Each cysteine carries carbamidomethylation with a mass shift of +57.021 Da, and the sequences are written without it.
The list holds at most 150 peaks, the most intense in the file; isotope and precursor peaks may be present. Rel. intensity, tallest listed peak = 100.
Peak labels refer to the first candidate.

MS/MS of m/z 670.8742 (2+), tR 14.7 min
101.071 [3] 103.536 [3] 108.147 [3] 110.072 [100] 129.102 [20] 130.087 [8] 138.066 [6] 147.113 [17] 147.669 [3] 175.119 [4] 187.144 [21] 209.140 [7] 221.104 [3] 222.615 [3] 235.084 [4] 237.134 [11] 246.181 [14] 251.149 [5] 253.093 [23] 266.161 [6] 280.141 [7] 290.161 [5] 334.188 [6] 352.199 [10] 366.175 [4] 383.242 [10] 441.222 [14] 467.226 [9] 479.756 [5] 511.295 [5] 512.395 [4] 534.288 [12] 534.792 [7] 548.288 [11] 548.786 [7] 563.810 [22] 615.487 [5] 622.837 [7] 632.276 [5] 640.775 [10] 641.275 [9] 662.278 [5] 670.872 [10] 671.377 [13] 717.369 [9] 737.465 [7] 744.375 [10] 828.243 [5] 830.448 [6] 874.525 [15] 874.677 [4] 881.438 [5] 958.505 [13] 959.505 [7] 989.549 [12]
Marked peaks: 147.113 -> y1+; 246.181 -> y2+; 383.242 -> y3+; 511.295 -> y4+; 737.465 -> y6+; 874.525 -> y7+; 989.549 -> y8+; 563.810 -> y9++; 352.199 -> b3+; 467.226 -> b4+; 717.369 -> b6+; 830.448 -> b7+; 958.505 -> b8+; 479.756 -> b8++; 548.288 -> b9++; 129.102 -> y1-H2O+; 130.087 -> y1-NH3+; 334.188 -> b3-H2O+; 187.144 -> a2+; 670.872 -> parent++; 209.140 -> int HV-CO; 237.134 -> int HV; 251.149 -> int LH; 253.093 -> int HD; 366.175 -> int LHD; 101.071 -> Imm-Q; 110.072 -> Imm-H; 548.786 -> b9++ 13C; 671.377 -> parent++ 13C; 959.505 -> b8+ 13C
ID: TLHDHLLQHVK
Match confidence: 99%
Mass error: -1.7 ppm; Share of listed intensity explained: 74%; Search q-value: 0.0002

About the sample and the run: The sample was obtained from Salmo salar. Sample details: material: blood serum. The proteins had been digested by trypsin. The instrument in this experiment was Q Exactive; ions were fragmented by HCD.